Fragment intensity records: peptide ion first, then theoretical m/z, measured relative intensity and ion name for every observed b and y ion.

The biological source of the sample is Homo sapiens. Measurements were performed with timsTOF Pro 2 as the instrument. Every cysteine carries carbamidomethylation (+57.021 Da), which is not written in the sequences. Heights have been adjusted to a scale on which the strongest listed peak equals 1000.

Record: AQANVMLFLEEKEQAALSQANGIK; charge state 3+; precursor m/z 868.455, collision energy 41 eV
484.251 805 <b5>
615.292 600 <b6>
717.389 654 <y7>
728.376 356 <b7>
743.897 488 <y14 2+>
752.379 1000 <b13 2+>
808.418 537 <y15 2+>
830.473 317 <y8>
864.960 678 <y16 2+>
875.444 956 <b8>
901.510 332 <y9>
938.494 610 <y17 2+>
972.547 337 <y10>
987.504 205 <b18 2+>
988.528 532 <b9>
995.036 747 <y18 2+>
1060.556 639 <y19 2+>
1110.091 742 <y20 2+>
1167.112 449 <y21 2+>
1202.631 712 <y22 2+>
1229.648 171 <y12>
1615.829 356 <y15>

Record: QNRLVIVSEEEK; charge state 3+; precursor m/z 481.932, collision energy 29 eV
306.185 553 <b5 2+>
512.294 427 <b4>
520.298 431 <b9 2+>
611.362 469 <b5>
621.273 744 <y5>
720.341 477 <y6>
724.446 1000 <b6>
823.515 443 <b7>
833.425 252 <y7>

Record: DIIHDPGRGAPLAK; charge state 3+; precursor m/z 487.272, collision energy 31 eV
218.150 665 <y2>
428.287 995 <y4>
433.764 817 <y9 2+>
499.324 553 <y5>
516.765 1000 <b10 2+>
559.807 462 <y11 2+>
594.288 873 <b5>
616.349 574 <y12 2+>
621.833 431 <b12 2+>
657.352 396 <b13 2+>
691.341 472 <b6>
769.468 391 <y8>
866.521 391 <y9>
981.548 310 <y10>
1032.522 360 <b10>

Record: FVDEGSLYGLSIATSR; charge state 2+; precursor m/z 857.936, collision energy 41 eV
362.171 311 <b3>
363.199 1000 <y3>
434.236 715 <y4>
491.214 494 <b4>
547.320 391 <y5>
634.352 349 <y6>
635.267 269 <b6>
747.436 497 <y7>
748.351 426 <b7>
804.457 724 <y8>
911.415 263 <b8>
967.521 359 <y9>
968.436 340 <b9>
1080.605 397 <y10>
1081.520 295 <b10>
1167.637 221 <y11>
1168.552 256 <b11>
1224.658 263 <y12>
1468.728 196 <y14>
1567.796 353 <y15>

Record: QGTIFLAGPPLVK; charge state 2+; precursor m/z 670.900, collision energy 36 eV
287.135 618 <b3>
400.219 273 <b4>
553.371 230 <y5>
610.392 559 <y6>
660.372 277 <b6>
681.429 1000 <y7>
788.430 263 <b8>
794.513 298 <y8>
941.582 450 <y9>
1054.666 497 <y10>
1095.620 259 <b11>
1155.714 57 <y11>